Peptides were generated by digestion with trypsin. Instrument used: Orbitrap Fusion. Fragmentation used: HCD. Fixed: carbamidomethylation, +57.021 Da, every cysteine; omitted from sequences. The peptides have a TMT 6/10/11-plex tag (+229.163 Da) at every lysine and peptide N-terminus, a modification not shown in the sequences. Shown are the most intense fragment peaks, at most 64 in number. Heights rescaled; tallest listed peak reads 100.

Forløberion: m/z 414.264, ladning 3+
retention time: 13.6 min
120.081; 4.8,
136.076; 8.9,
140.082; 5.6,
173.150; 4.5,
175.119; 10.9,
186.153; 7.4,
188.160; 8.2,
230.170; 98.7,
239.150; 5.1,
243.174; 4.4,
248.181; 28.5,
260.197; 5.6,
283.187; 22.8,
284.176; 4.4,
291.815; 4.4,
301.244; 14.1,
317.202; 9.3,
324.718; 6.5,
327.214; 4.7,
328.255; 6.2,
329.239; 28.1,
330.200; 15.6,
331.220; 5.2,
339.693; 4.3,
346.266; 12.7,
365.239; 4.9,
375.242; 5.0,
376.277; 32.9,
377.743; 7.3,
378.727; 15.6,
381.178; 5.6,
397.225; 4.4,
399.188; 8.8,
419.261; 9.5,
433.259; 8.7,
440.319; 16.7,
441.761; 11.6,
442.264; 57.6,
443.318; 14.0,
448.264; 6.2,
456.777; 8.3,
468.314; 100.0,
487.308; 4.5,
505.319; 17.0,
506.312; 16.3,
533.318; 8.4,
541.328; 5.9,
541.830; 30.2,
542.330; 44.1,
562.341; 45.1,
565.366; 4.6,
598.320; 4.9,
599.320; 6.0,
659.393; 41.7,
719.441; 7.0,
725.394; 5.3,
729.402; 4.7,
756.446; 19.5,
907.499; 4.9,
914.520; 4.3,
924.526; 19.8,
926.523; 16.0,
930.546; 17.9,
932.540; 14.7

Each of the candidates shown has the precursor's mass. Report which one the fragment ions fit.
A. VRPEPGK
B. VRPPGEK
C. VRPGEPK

Option: B; peptide: VRPPGEK. Count of matched b and y ions: 9 for A, 11 for B and 9 for C.

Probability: 0.99
Peak assignments: b2-NH3 at 468.314, cleaved tag at 230.170, y3 at 562.341, y4 at 659.393, y1 at 376.277, b1 at 329.239, b3-NH3++ at 283.187, y5 at 756.446, y2 at 505.319, y5++ at 378.727, y4++ at 330.200, a1 at 301.244, b6++ at 433.259, y6++ at 456.777, b5-NH3 at 719.441, y6-NH3++ at 448.264, internal PPGE at 381.178, b4-H2O++ at 331.220, b3-NH3 at 565.366, y2-H2O at 487.308, b2++ at 243.174